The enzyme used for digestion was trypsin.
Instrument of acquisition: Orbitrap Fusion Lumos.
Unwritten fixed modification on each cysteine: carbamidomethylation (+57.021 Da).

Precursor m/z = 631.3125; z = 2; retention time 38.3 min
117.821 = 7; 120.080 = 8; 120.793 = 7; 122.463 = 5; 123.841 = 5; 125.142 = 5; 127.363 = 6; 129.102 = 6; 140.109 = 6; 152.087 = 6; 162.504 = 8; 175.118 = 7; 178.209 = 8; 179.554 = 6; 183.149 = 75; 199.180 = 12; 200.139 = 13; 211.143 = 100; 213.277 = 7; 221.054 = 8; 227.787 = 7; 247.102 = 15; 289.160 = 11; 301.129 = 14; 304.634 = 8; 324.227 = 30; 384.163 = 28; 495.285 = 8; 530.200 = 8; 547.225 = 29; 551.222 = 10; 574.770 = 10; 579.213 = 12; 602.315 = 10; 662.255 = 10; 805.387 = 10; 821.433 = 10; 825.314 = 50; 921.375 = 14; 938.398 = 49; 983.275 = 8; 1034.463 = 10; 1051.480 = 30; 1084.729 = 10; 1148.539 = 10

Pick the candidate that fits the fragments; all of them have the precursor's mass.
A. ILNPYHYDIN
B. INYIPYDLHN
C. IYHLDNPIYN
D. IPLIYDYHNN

D, namely IPLIYDYHNN.

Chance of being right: 0.99
Labelled peaks:
247.10 → y2+
384.16 → y3+
547.23 → y4+
662.26 → y5+
825.31 → y6+
938.40 → y7+
1051.48 → y8+
1148.54 → y9+
574.77 → y9++
211.14 → b2+
324.23 → b3+
530.20 → y4-NH3+
921.38 → y7-NH3+
1034.46 → y8-NH3+
183.15 → a2+
301.13 → internal YH
602.32 → internal PLIYD